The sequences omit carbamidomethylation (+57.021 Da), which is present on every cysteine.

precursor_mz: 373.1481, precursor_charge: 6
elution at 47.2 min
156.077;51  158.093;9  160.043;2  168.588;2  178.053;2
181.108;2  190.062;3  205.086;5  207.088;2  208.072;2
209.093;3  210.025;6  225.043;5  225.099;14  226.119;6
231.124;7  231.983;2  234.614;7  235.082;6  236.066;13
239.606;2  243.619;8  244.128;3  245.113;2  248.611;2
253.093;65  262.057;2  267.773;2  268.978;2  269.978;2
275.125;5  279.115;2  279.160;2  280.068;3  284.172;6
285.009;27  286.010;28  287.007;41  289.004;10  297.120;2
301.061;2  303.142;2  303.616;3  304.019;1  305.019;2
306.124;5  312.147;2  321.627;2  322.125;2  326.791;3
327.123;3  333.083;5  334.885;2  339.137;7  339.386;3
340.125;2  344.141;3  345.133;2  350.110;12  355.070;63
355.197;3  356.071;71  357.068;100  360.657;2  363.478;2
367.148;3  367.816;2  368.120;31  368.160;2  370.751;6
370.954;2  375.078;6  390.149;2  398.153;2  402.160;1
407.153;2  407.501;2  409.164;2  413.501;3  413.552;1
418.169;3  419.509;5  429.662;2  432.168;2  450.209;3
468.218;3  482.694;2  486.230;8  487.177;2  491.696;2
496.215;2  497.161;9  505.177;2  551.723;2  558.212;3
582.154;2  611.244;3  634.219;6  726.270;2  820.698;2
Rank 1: DHDDKDHDHHDEDHSDKH, firm
PTMs: none; Calculated monoisotopic mass: 2232.8441 Da; Share of listed intensity explained: 34%; Bonds covered: 12 of 17; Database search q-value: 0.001; Residues whose order the peaks leave open: D1-H2, D4-K5, D11-D13, S15-D16
Peak labels: 156.077 (y1 +H), 284.172 (y2 +K), 486.230 (y4 +SD), 243.619 (y4²⁺), 312.147 (y5²⁺ +H), 491.696 (y8²⁺ +DED), 419.509 (y10³⁺ +HH), 253.093 (b2 +DH), 368.120 (b3 +D), 611.244 (b5 +DK), 306.124 (b5²⁺), 726.270 (b6 +D), 432.168 (b7²⁺ +H), 326.791 (b8³⁺ +D), 558.212 (b9²⁺ +H), 418.169 (b10³⁺ +H), 468.218 (y4-H2O), 234.614 (y4-H2O²⁺), 303.142 (y5-H2O²⁺), 360.657 (y6-H2O²⁺), 482.694 (y8-H2O²⁺), 235.082 (b2-H2O), 350.110 (b3-H2O), 297.120 (b5-H2O²⁺), 225.099 (a2), 340.125 (a3), 390.149 (internal-HDH), 496.215 (internal-HDDK), 497.161 (internal-HDED), 505.177 (internal-DHDH), 327.123 (b8³⁺ isotope)

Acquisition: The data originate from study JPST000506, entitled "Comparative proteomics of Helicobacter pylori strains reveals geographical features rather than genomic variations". Proteolysis: trypsin.